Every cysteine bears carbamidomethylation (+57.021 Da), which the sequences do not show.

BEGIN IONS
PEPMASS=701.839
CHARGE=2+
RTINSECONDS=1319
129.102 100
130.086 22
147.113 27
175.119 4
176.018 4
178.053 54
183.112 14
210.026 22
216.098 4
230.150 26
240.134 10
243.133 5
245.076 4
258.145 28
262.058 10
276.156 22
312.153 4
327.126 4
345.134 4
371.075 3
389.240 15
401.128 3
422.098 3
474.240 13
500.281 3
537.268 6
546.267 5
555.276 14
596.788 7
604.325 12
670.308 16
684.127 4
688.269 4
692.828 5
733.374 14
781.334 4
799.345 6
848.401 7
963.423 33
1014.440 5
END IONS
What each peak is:
| m/z | ion |
|---|---|
| 147.113 | y1 +K |
| 276.156 | y2 +E |
| 389.240 | y3 +L |
| 604.325 | y5 +SQ |
| 733.374 | y6 +E |
| 848.401 | y7 +D |
| 963.423 | y8 +D |
| 546.267 | y9++ +K |
| 596.788 | y10++ +T |
| 312.153 | b3 +[Gln->pyro-Glu]-QVT |
| 555.276 | b5 +KD |
| 670.308 | b6 +D |
| 799.345 | b7 +E |
| 1014.440 | b9 +SQ |
| 129.102 | y1-H2O |
| 130.086 | y1-NH3 |
| 258.145 | y2-H2O |
| 537.268 | b5-H2O |
| 781.334 | b7-H2O |
| 183.112 | a2 |
| 692.828 | p-H2O++ |
| 216.098 | int SQ |
| 230.150 | int TK |
| 243.133 | int LE |
| 245.076 | int DE |
ID: [Gln->pyro-Glu]-QVTKDDESQLEK [confident, 99%]
Molecular formula: C58H95N15O25 | Monoisotopic mass: 1401.6624 Da | Matched intensity: 74% | Bond coverage: 9 of 11 | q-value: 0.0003 | Species: Dictyostelium discoideum | Measured neutral mass: 1401.663 Da | Residues whose order the peaks leave open: Q1-V2, S8-Q9

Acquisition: The sample was sourced from Dictyostelium discoideum. Conditions of this sample: strain: AX3; genotype: wild type; treatment: immunoprecipitation with anti-O-Ser-fucose antibody; extract: anti-FOS immunoprecipitate. Proteolytic enzyme: trypsin. Instrument: Q Exactive Plus; fragmentation: HCD.